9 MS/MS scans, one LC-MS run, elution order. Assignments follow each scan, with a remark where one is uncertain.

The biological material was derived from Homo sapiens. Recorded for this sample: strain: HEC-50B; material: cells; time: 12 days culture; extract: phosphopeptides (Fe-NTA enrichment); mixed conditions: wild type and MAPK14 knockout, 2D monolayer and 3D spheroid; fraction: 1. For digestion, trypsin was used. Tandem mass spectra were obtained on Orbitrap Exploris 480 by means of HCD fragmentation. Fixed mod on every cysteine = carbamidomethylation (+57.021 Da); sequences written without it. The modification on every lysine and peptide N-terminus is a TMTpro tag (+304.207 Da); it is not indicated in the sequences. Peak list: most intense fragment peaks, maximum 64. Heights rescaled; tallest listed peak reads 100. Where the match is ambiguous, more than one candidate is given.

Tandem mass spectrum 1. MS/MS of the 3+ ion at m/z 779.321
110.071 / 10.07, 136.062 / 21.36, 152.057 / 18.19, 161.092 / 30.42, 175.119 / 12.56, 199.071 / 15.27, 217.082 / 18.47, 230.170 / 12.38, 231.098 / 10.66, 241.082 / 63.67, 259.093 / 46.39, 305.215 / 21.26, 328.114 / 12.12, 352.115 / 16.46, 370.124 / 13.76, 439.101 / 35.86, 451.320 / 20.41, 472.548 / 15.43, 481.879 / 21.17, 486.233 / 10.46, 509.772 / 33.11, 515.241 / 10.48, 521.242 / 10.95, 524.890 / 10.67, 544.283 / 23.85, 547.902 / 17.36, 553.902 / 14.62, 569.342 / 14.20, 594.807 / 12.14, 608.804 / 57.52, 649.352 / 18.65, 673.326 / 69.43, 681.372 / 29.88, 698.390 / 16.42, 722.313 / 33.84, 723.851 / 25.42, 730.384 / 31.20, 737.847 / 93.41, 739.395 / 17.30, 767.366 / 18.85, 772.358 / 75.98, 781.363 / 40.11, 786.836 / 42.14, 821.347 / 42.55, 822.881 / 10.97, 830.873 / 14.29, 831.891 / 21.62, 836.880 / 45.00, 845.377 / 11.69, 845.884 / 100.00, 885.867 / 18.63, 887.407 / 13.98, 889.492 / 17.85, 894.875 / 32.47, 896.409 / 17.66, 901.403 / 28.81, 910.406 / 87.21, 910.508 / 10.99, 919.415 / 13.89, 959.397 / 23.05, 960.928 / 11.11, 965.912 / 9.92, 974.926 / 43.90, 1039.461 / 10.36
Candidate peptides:
- RQYHES[Phospho]EEESEEEEAA, near certain
What each peak is:
161.092 y2
889.492 b4
509.772 b5^2
722.313 b8^2
786.836 b9^2
894.875 b11^2
959.397 b12^2
544.283 b6-98^2
608.804 b7-98^2
673.326 b8-98^2
737.847 b9-98^2
781.363 b10-98^2
821.347 b10-18^2
845.884 b11-98^2
885.867 b11-18^2
910.406 b12-98^2
974.926 b13-98^2
199.071 internal-ES-18
217.082 internal-ES
231.098 internal-EE-28
241.082 internal-EE-18
259.093 internal-EE
110.071 immonium H
305.215 intact tag

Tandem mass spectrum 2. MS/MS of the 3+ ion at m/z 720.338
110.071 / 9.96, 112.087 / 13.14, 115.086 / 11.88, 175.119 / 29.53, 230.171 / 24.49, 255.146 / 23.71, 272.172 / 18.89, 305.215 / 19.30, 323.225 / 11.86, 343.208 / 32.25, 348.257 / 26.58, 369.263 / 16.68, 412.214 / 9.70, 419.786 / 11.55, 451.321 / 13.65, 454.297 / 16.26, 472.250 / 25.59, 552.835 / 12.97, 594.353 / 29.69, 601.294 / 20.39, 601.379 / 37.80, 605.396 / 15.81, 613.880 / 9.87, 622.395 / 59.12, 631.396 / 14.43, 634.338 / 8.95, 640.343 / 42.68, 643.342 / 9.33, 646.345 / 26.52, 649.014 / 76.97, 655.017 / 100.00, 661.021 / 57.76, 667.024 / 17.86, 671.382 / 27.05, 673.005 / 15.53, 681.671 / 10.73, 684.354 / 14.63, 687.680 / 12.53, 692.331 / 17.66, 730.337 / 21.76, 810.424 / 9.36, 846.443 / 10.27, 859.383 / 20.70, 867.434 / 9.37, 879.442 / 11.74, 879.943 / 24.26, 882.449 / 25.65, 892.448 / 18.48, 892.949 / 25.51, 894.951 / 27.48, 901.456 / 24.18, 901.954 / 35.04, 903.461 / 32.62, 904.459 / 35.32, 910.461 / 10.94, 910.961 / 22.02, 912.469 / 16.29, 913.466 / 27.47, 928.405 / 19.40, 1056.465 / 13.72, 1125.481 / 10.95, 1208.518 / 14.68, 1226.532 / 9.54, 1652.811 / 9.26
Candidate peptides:
- KTS[Phospho]QS[Phospho]EEEEAPR, near certain
What each peak is:
175.119 y1
272.172 y2
343.208 y3
472.250 y4
601.294 y5
730.337 y6
859.383 y7
369.263 b1^2
419.786 b2^2
255.146 y2-17
928.405 y8-98
1056.465 y9-98
454.297 b3-98^2
687.680 precursor-98^3
112.087 immonium R-17
305.215 intact tag

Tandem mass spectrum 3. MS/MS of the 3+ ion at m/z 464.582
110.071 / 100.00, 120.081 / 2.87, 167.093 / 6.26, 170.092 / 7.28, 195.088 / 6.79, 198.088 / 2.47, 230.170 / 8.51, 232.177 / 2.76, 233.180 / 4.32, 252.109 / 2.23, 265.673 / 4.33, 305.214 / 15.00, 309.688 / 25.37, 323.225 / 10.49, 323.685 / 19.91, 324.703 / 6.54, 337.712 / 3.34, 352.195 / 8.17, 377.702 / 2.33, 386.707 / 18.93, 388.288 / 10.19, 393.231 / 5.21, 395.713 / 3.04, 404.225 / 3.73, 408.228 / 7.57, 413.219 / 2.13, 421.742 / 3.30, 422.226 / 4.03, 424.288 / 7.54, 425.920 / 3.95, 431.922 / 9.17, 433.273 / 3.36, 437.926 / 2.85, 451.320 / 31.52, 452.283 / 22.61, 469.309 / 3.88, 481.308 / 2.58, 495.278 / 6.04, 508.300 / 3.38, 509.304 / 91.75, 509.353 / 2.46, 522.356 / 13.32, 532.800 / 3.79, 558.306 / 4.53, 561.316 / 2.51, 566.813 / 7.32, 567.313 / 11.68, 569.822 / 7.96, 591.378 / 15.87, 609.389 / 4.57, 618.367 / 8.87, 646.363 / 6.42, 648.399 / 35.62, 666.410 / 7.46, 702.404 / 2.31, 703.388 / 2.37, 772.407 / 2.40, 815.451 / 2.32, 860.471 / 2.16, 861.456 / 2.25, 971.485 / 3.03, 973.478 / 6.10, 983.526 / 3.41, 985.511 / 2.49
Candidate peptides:
- FGHGS[Phospho]AK, near certain
What each peak is:
451.320 y1
522.356 y2
452.283 b1
509.304 b2
646.363 b3
323.685 b3^2
703.388 b4
352.195 b4^2
591.378 y3-98
648.399 y4-98
324.703 y4-98^2
393.231 y5-98^2
421.742 y6-98^2
772.407 b5-98
386.707 b5-98^2
422.226 b6-98^2
424.288 a1
481.308 a2
618.367 a3
431.922 precursor-98^3
167.093 internal-GH-28
195.088 internal-GH
252.109 internal-GHG
110.071 immonium H
120.081 immonium F
305.214 intact tag

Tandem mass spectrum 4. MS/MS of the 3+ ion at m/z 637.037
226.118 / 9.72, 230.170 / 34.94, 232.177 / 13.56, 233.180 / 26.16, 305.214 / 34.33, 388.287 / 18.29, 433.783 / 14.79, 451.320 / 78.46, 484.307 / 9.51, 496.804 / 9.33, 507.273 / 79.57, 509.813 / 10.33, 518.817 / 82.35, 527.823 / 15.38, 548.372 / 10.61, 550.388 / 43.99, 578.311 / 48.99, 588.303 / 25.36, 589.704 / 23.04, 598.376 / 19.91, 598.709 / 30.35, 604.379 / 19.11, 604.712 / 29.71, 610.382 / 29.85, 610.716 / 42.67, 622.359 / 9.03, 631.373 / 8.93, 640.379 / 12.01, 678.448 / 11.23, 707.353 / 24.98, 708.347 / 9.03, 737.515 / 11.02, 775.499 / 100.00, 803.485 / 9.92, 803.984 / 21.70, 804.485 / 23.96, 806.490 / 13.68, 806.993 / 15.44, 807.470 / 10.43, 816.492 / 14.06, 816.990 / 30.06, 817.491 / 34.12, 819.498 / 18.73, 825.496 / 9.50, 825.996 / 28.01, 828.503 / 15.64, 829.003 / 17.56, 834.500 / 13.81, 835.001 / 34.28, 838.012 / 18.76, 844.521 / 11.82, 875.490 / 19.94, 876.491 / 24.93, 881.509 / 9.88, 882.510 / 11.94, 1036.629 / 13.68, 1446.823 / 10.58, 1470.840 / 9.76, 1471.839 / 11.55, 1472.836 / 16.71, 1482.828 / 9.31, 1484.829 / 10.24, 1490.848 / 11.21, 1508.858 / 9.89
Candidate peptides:
- KETS[Phospho]PQVK, near certain
What each peak is:
451.320 y1
550.388 y2
678.448 y3
775.499 y4
737.515 b1
433.783 b2^2
484.307 b3^2
844.521 y5-98
1036.629 b4-98
518.817 b4-98^2
604.379 precursor-98^3
305.214 intact tag
604.712 precursor-98^3+i

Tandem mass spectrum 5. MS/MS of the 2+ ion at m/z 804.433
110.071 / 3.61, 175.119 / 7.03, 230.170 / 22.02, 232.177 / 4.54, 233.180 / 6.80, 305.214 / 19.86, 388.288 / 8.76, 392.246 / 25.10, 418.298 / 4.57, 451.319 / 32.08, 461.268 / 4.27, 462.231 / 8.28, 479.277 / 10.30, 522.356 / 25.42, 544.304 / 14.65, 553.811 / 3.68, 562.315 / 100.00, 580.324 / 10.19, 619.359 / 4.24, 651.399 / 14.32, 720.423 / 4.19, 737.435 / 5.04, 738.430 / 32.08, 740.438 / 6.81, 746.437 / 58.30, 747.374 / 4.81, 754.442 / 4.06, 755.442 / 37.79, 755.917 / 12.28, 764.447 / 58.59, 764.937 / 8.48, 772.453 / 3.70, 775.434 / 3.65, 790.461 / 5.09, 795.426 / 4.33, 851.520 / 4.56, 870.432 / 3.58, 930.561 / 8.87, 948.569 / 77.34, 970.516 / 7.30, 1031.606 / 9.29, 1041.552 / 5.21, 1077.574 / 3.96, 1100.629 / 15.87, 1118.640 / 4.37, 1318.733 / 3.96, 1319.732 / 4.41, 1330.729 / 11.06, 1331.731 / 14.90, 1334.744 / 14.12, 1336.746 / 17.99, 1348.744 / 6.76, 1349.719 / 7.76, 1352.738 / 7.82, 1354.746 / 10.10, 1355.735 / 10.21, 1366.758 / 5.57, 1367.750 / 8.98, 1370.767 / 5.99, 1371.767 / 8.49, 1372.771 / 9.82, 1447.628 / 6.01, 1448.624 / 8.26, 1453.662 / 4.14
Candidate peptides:
- SST[Phospho]PLSEAK, near certain
What each peak is:
451.319 y1
522.356 y2
651.399 y3
738.430 y4
851.520 y5
948.569 y6
392.246 b1
479.277 b2
870.432 b5
720.423 y4-18
930.561 y6-18
1031.606 y7-98
1118.640 y8-98
461.268 b2-18
562.315 b3-98
772.453 b5-98
755.442 precursor-98^2
795.426 precursor-18^2
305.214 intact tag

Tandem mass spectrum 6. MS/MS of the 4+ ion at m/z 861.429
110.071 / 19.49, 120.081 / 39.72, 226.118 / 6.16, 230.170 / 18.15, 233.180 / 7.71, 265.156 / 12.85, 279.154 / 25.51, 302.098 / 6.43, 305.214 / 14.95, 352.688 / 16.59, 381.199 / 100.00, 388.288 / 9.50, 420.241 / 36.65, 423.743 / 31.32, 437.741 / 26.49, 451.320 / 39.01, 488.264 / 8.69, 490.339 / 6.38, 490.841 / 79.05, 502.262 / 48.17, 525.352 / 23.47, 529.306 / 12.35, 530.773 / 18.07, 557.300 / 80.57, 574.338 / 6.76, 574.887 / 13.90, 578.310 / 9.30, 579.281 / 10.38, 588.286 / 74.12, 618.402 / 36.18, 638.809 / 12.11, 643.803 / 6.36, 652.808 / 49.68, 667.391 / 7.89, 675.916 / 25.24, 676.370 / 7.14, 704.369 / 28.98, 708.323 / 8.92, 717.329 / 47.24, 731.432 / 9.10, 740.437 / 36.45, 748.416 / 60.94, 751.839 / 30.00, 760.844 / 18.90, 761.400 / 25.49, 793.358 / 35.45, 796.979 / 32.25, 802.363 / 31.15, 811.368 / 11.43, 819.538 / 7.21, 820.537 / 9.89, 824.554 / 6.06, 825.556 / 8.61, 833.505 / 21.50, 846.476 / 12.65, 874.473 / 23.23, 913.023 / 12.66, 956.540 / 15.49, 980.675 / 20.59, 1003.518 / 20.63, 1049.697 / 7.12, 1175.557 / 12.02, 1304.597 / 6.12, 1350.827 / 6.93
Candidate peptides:
- DHFGLEGDEESTMLEDSVS[Phospho]PKK, near certain
What each peak is:
451.320 y1
980.675 y3
490.841 y3^2
574.338 y4^2
667.391 y6^2
420.241 b1
557.300 b2
279.154 b2^2
704.369 b3
352.688 b3^2
381.199 b4^2
874.473 b5
437.741 b5^2
1003.518 b6
502.262 b6^2
530.773 b7^2
1175.557 b8
588.286 b8^2
1304.597 b9
652.808 b9^2
717.329 b10^2
760.844 b11^2
811.368 b12^2
1049.697 y4-98
525.352 y4-98^2
574.887 y5-98^2
618.402 y6-98^2
1350.827 y7-98
675.916 y7-98^2
740.437 y8-98^2
796.979 y9-98^2
913.023 y11-98^2
956.540 y12-98^2
579.281 b8-18^2
643.803 b9-18^2
708.323 b10-18^2
751.839 b11-18^2
802.363 b12-18^2
529.306 a2
676.370 a3
846.476 a5
302.098 internal-EGD
110.071 immonium H
120.081 immonium F
305.214 intact tag

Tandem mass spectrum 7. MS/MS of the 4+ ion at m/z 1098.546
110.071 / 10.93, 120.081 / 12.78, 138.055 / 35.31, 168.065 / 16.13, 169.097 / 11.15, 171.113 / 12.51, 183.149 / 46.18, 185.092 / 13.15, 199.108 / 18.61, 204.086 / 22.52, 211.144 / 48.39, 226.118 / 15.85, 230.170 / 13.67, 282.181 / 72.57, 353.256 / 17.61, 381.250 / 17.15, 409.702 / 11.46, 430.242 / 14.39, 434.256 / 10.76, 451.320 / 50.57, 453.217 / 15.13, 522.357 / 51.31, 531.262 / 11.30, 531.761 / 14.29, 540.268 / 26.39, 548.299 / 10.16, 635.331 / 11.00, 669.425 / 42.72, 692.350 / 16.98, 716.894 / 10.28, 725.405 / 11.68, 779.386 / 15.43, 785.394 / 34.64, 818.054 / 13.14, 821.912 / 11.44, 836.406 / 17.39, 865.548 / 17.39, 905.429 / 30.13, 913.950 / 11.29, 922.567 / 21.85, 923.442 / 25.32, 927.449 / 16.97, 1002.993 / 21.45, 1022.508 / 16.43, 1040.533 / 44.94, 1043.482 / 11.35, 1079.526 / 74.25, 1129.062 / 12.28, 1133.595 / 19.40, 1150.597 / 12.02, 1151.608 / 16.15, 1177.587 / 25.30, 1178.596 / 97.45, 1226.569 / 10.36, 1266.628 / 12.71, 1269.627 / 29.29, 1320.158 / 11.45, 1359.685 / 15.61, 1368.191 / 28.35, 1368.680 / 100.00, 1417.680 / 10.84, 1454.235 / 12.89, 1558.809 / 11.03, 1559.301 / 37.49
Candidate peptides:
- ENSGSGSVGVPIAVPTPS[Phospho]PPSVFPGHPVQFYSMNRPASR, long shot
- ENSGSGSVGVPIAVPT[Phospho]PSPPSVFPGHPVQFYSMNRPASR, long shot
- ENSGSGSVGVPIAVPTPSPPSVFPGHPVQFY[Phospho]SMNRPASR, long shot
- ENSGSGSVGVPIAVPTPSPPSVFPGHPVQFYS[Phospho]MNRPASR, long shot
Localization is not certain.
What each peak is, assuming the first:
430.242 y4
434.256 b1
548.299 b2
635.331 b3
692.350 b4
779.386 b5
836.406 b6
923.442 b7
1022.508 b8
1079.526 b9
1178.596 b10
1177.587 y21-17^2
905.429 b7-18
1150.597 a10
282.181 internal-PIA
381.250 internal-VPIA
110.071 immonium H
120.081 immonium F
1151.608 a10+i

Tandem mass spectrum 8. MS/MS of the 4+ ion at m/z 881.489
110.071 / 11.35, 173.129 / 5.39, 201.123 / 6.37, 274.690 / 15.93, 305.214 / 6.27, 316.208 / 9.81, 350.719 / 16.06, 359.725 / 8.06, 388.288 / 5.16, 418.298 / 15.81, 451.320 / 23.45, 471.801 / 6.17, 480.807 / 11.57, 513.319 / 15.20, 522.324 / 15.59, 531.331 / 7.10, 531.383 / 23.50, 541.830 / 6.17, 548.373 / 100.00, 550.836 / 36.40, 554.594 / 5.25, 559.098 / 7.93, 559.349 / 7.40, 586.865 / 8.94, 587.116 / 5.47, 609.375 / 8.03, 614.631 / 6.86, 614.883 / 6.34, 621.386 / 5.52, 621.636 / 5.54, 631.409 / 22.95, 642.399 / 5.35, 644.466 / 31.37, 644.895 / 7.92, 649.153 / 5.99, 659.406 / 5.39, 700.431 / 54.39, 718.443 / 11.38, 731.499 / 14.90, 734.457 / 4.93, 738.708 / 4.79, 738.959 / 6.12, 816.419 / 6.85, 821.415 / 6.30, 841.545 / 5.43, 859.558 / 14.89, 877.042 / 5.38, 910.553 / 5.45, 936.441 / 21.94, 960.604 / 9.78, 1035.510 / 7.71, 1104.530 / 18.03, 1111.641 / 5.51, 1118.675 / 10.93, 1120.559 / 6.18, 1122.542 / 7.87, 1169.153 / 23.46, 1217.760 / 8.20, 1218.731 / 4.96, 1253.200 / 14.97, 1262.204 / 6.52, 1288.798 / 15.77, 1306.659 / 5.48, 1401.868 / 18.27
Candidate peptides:
- ILLSQTTGVAIPLHASSLDDVSLAST[Phospho]PK, near certain
What each peak is:
451.320 y1
548.373 y2
274.690 y2^2
816.419 y4
418.298 b1
531.383 b2
644.466 b3
731.499 b4
859.558 b5
960.604 b6
1118.675 b8
1401.868 b11
910.553 b15^2
1111.641 b19^2
1169.153 b20^2
1262.204 b22^2
631.409 y3-98
316.208 y3-98^2
718.443 y4-98
359.725 y4-98^2
841.545 b5-18
1253.200 b22-18^2
173.129 internal-LS-28
201.123 internal-LS
110.071 immonium H
305.214 intact tag

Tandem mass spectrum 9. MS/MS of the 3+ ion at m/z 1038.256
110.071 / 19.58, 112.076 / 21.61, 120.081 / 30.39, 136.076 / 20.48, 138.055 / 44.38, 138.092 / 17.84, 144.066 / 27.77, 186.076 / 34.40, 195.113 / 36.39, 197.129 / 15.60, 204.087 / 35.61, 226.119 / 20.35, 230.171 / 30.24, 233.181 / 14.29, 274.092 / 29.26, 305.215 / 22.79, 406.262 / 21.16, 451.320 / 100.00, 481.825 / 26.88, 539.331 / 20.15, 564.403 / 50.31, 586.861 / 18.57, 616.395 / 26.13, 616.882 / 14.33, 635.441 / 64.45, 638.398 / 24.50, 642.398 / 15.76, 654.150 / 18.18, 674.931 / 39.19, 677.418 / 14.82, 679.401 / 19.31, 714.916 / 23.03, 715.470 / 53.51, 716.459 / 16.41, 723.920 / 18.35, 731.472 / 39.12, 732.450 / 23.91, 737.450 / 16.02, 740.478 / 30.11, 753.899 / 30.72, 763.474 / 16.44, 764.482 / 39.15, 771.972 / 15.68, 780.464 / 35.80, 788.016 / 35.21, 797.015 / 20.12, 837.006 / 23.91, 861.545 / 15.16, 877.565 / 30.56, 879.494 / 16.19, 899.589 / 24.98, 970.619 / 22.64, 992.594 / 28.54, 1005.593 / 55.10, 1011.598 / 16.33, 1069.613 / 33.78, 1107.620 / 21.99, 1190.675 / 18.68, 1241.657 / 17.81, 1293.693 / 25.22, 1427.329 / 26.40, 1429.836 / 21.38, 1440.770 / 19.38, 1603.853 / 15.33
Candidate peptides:
- RKS[Phospho]TITALLFGEDDLEALK, likely
- RKSTIT[Phospho]ALLFGEDDLEALK, long shot
Localization is not certain.
What each peak is, assuming the first:
451.320 y1
564.403 y2
635.441 y3
764.482 y4
877.565 y5
992.594 y6
1107.620 y7
1293.693 y9
1440.770 y10
723.920 b7^2
780.464 b8^2
837.006 b9^2
481.825 b3-98^2
679.401 b6-18^2
674.931 b7-98^2
714.916 b7-18^2
731.472 b8-98^2
788.016 b9-98^2
861.545 b10-98^2
1069.613 b14-98^2
1190.675 b16-98^2
1005.593 precursor-98^3
120.081 immonium F
305.215 intact tag